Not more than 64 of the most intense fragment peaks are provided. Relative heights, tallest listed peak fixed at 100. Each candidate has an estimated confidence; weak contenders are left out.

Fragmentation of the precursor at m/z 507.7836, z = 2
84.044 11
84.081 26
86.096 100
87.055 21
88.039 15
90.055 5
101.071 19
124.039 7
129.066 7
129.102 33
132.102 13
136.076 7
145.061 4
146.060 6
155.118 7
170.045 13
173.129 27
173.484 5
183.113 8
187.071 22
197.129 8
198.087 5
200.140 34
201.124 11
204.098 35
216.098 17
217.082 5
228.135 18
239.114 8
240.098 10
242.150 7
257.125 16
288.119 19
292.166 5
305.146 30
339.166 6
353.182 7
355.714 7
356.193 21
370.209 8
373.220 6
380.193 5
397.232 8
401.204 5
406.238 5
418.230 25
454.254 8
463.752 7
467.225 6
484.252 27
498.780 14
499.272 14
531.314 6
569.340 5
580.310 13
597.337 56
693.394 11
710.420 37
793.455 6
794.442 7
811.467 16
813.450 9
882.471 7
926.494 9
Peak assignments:
m/z 90.055: y1
m/z 204.098: y2
m/z 305.146: y3
m/z 418.230: y4
m/z 531.314: y5
m/z 228.135: b2
m/z 356.193: b3
m/z 484.252: b4
m/z 597.337: b5
m/z 710.420: b6
m/z 811.467: b7
m/z 187.071: y2-NH3
m/z 288.119: y3-NH3
m/z 401.204: y4-NH3
m/z 339.166: b3-NH3
m/z 467.225: b4-NH3
m/z 580.310: b5-NH3
m/z 693.394: b6-NH3
m/z 793.455: b7-H2O
m/z 794.442: b7-NH3
m/z 87.055: a1
m/z 200.140: a2
m/z 569.340: a5
m/z 498.780: precursor-H2O^2
m/z 499.272: precursor-NH3^2
m/z 198.087: internal-TN-H2O
m/z 216.098: internal-TN
m/z 242.150: internal-LQ
m/z 257.125: internal-QQ
m/z 370.209: internal-LQQ
m/z 84.044: immonium Q-NH3
m/z 86.096: immonium L/I
m/z 101.071: immonium Q
Interpretation: NLQQILTNA - 99%
Theoretical neutral mass: 1013.5506 Da
Mass error: +2.1 ppm
Share of listed intensity explained: 68%
Backbone bonds with an ion: 7 of 8
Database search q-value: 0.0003
From protein: U4/U6 small nuclear ribonucleoprotein Prp31 (PRPF31, Q8WWY3)
Residues: 154-162
Taxon: Homo sapiens
Stretches of unproven order: N1-L2

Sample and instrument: The sample analysed here came from Homo sapiens. Recorded for this sample: run type: fraction series; strain: SK-N-MC expressing HLA-A*02:01; material: cells; health: Ewing sarcoma; treatment: interferon gamma; dose: 100 IU/mL; time: 24 h; extract: HLA class I peptides (bb7.2 immunoprecipitation); fraction: 3. Enzyme: none (no digestion step). These are HCD spectra acquired on Orbitrap Fusion.